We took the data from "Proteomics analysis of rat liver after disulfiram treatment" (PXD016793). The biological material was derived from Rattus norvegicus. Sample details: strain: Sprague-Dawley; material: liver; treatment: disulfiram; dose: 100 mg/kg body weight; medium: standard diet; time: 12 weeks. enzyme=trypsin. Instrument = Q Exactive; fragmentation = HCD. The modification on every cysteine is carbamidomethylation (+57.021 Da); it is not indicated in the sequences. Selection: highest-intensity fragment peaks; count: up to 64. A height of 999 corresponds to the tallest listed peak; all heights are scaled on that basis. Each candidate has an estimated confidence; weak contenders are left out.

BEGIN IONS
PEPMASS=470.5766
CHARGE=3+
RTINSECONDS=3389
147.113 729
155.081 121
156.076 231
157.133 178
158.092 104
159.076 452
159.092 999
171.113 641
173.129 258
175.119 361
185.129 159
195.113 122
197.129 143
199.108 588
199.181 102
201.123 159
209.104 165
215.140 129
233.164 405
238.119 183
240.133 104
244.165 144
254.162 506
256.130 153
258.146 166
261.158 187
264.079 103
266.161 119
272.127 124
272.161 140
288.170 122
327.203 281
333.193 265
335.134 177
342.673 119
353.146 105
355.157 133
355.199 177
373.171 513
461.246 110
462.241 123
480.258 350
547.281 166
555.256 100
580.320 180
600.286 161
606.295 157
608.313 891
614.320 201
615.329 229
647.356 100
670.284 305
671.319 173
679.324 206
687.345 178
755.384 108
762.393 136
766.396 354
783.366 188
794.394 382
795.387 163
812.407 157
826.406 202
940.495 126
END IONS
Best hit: PTGVDPRPEQWK
Certainty: secure
PTMs: none; Molecular formula: C63H96N18O19; Monoisotopic mass: 1408.7099 Da; Mass error: -1.4 ppm; Matched intensity: 47%; Organism: Rattus norvegicus; Residues whose order the peaks leave open: P1-T2, P6-R7, P8-E9
Ions assigned: 147.11 (y_1); 159.09 (imm W); 171.11 (a_2); 199.11 (b_2); 238.12 (b_3-H2O); 240.13 (internal TGV-H2O); 256.13 (b_3); 258.15 (internal TGV); 327.20 (a_4); 333.19 (y_2); 355.20 (b_4); 373.17 (internal TGVD); 461.25 (y_3); 462.24 (y_7-NH3++); 480.26 (internal PRPE); 608.31 (internal PRPEQ); 687.35 (y_5); 794.39 (internal PRPEQW); 826.41 (y_6-NH3); 940.50 (y_7)